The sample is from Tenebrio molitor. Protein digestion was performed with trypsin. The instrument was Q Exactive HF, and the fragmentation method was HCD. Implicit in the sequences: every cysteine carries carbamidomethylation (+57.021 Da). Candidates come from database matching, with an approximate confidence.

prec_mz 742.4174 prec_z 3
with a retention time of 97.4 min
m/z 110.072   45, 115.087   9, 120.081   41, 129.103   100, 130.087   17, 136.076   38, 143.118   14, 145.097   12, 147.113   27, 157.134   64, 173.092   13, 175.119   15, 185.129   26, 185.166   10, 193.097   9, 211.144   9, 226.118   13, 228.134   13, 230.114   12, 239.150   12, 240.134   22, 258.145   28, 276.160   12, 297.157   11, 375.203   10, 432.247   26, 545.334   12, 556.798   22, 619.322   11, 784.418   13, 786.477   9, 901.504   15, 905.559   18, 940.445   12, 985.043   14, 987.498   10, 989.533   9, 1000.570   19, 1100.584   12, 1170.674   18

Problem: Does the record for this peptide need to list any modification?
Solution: No.

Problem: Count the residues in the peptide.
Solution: 20 residues long.

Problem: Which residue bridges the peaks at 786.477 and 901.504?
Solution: The difference is 115.027, which corresponds to aspartate (D), residue mass 115.027.

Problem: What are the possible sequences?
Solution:
- KQFVQVTSHGIVDQLLGVEK - very strong

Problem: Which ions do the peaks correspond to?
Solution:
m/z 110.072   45 imm H, 115.087   9 unknown, 120.081   41 b2-H2O++, 129.103   100 y1-H2O+, 130.087   17 y1-NH3+, 136.076   38 unknown, 143.118   14 unknown, 145.097   12 unknown, 147.113   27 y1+, 157.134   64 unknown, 173.092   13 unknown, 175.119   15 unknown, 185.129   26 unknown, 185.166   10 unknown, 193.097   9 unknown, 211.144   9 unknown, 226.118   13 unknown, 228.134   13 internal VQ, 230.114   12 unknown, 239.150   12 b2-H2O+, 240.134   22 b2-NH3+, 258.145   28 y2-H2O+, 276.160   12 y2+, 297.157   11 unknown, 375.203   10 internal QFV, 432.247   26 y4+, 545.334   12 y5+, 556.798   22 b10++, 619.322   11 unknown, 784.418   13 b14++, 786.477   9 y7+, 901.504   15 y8+, 905.559   18 unknown, 940.445   12 unknown, 985.043   14 y18++, 987.498   10 unknown, 989.533   9 unknown, 1000.570   19 y9+, 1100.584   12 unknown, 1170.674   18 y11+

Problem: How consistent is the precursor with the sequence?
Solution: Using the theoretical m/z of 742.4145, one obtains an error of +4.0 ppm.

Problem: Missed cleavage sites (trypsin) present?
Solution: 1, C-terminal to K1.

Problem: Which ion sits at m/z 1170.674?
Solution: The m/z 1170.674 peak is y11+, meaning the last 11 residues (GIVDQLLGVEK), charge 1+.